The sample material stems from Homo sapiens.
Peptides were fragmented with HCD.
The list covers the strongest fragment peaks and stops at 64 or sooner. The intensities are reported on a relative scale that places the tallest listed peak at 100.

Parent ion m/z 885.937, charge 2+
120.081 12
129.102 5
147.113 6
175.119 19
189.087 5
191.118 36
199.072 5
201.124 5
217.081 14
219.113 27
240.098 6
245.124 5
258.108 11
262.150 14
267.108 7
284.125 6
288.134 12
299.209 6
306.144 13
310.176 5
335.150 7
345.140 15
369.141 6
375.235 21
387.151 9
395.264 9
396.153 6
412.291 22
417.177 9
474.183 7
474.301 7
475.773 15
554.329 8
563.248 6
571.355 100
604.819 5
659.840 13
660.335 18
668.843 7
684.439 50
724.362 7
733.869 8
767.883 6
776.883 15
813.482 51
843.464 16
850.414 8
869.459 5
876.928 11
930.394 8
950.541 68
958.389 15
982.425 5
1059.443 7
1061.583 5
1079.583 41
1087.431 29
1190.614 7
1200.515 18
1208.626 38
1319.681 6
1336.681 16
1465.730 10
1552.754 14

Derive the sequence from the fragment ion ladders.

Precursor at m/z 885.937 and 2+, hence neutral mass 1769.859 Da.

y-ion ladder, read starting at the C-terminus, from H2O plus a proton (19.018):
y1 175.119: +156.101 = R
y2 262.150: +87.031 = S
y3 375.235: +113.085 = L/I
y4 474.301: +99.066 = V
y5 571.355: +97.054 = P
y6 684.439: +113.084 = L/I
y7 813.482: +129.043 = E
y8 950.541: +137.059 = H
y9 1079.583: +129.042 = E
y10 1208.626: +129.043 = E
y11 1336.681: +128.055 = Q
y12 1465.730: +129.049 = E
y13 1552.754: +87.024 = S
What remains between the final y ion and the whole peptide (MH+)? 218.11 = a gap consistent with A + F

Start at 1.007 (a proton) and follow the b series from the N-terminus:
b2 219.113: +218.106 = a gap consistent with A + F
b3 306.144: +87.031 = S
b5 563.248: +257.104 = a gap consistent with A + W, or E + Q
b ion 958.389: +395.141 = a stretch that the mass alone does not identify
b ion 1087.431: +129.042 = E
b ion 1200.515: +113.084 = L/I

What the steps support is [218.106 Da]SEQEEHELPVLSR; they leave the rest open. Any L could be I.

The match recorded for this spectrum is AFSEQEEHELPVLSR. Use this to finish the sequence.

218.106 = AF (calculated 218.106)
Whole peptide: calculated 1769.858 Da, measured 1769.859.

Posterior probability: 0.99
Peak annotations: 120.081: Imm-F, 175.119: y(1)+, 189.087: internal SE-CO, 191.118: a(2)+, 199.072: internal SE-H2O, 201.124: internal LS, 217.081: internal SE, 219.113: b(2)+, 240.098: internal EQ-H2O, 245.124: y(2)-NH3+, 258.108: internal EQ, 262.150: y(2)+, 267.108: internal EH, 288.134: b(3)-H2O+, 306.144: b(3)+, 345.140: internal SEQ, 369.141: internal EQE-H2O, 375.235: y(3)+, 387.151: internal EQE, 396.153: internal EEH, 417.177: b(4)-H2O+, 474.183: internal SEQE, 474.301: y(4)+, 475.773: y(8)++, 554.329: y(5)-NH3+, 563.248: b(5)+, 571.355: y(5)+, 604.819: y(10)++, 659.840: y(11)-H2O++, 660.335: y(11)-NH3++, 668.843: y(11)++, 684.439: y(6)+, 724.362: y(12)-H2O++, 767.883: y(13)-H2O++, 776.883: y(13)++, 813.482: y(7)+, 850.414: y(14)++, 876.928: parent-H2O++, 930.394: a(8)+, 950.541: y(8)+, 958.389: b(8)+, 1059.443: a(9)+, 1079.583: y(9)+, 1087.431: b(9)+, 1190.614: y(10)-H2O+, 1200.515: b(10)+, 1208.626: y(10)+, 1336.681: y(11)+, 1465.730: y(12)+, 1552.754: y(13)+